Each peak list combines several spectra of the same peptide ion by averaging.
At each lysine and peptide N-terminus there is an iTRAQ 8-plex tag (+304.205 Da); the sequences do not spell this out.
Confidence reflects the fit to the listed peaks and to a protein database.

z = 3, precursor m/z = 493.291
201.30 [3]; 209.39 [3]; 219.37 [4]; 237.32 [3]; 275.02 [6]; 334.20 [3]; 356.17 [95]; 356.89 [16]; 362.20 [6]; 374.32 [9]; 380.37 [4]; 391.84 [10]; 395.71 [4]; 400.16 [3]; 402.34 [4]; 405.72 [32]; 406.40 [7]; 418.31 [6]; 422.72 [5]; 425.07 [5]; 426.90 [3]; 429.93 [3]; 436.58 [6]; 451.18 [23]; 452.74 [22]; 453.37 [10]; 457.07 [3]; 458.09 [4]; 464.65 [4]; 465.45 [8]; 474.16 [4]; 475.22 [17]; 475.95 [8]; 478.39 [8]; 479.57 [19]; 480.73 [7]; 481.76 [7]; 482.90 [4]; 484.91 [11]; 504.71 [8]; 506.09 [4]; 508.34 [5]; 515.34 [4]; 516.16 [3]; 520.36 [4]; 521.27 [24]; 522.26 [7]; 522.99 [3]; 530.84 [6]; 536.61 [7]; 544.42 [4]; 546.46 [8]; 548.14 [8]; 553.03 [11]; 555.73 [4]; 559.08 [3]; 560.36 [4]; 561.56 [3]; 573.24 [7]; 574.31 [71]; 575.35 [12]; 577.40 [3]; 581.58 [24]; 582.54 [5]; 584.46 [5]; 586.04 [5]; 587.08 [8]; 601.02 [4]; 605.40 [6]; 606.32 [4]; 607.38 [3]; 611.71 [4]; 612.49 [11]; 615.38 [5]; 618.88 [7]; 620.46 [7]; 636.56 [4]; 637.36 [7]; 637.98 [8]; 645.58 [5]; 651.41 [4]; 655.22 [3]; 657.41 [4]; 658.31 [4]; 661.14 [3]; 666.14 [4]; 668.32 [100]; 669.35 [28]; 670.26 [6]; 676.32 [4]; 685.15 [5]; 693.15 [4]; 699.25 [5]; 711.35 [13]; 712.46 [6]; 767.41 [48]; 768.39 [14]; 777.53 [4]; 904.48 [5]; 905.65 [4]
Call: GLVHVFFAQR [confident, 99%]
Elemental formula: C63[13C]7H108N19[15N]O15 | Calculated mass: 1476.8508 Da | Matched intensity: 54% | Cleavages seen: 7 of 9
Explained peaks:
y3-H2O or b4^2 356.17
b1 362.20
y3 374.32
b5^2 405.72
y7^2 452.74
b2 475.22
b6^2 479.57
y4 521.27
y4+i 522.26
b7^2 553.03
b3 574.31
b3+i 575.35
y5 668.32
y5+i 669.35
b4 711.35
b4+i 712.46
y6 767.41
y6+i 768.39
y7 904.48

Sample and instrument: The sample was sourced from Arabidopsis thaliana. MS2 fragmentation method: CID. Fragments were measured at unit resolution, so match them within 0.5 m/z.